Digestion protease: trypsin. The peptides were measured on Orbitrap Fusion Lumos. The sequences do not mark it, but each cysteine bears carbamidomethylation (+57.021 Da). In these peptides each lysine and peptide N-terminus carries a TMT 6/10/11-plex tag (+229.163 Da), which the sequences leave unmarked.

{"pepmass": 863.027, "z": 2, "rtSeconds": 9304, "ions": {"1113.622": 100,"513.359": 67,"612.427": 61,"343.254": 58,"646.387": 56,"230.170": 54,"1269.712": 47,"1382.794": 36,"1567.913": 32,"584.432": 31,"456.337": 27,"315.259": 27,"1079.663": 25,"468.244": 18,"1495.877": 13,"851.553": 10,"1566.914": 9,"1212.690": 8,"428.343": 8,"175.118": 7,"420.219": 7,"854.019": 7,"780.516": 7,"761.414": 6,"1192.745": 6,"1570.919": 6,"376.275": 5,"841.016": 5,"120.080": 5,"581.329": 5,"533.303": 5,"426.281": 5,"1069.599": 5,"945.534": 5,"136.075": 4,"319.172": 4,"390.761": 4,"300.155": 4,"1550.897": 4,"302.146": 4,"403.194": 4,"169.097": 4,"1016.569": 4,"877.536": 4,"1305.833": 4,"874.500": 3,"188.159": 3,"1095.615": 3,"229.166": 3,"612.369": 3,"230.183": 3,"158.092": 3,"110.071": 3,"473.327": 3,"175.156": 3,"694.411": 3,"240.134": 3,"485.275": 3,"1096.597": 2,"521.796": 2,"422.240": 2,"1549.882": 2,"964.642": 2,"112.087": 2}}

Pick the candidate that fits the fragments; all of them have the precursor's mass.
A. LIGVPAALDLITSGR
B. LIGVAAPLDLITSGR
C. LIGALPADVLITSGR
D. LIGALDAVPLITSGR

LIGVPAALDLITSGR, labeled A.

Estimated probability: 0.99
Annotated peaks: 1113.62: y_11+, 513.36: b_3+, 612.43: b_4+, 343.25: b_1+, 646.39: y_6+, 230.17: cleaved tag, 1269.71: y_13+, 1382.79: y_14+, 584.43: a_4+, 456.34: b_2+, 315.26: a_1+, 1079.66: b_9+, 468.24: int PAALD, 851.55: b_7+, 1212.69: y_12+, 428.34: a_2+, 175.12: y_1+, 420.22: y_4+, 854.02: parent-H2O++, 780.52: b_6+, 761.41: y_7+, 1192.75: b_10+, 581.33: int PAALDL, 533.30: y_5+, 945.53: y_9+, 319.17: y_3+, 300.16: int ALD, 302.15: y_3-NH3+, 403.19: y_4-NH3+, 169.10: int PA, 1016.57: y_10+, 1305.83: b_11+, 874.50: y_8+, 1095.62: y_11-H2O+, 158.09: y_1-NH3+, 240.13: int PAA, 1096.60: y_11-NH3+, 964.64: b_8+, 112.09: Imm-R-NH3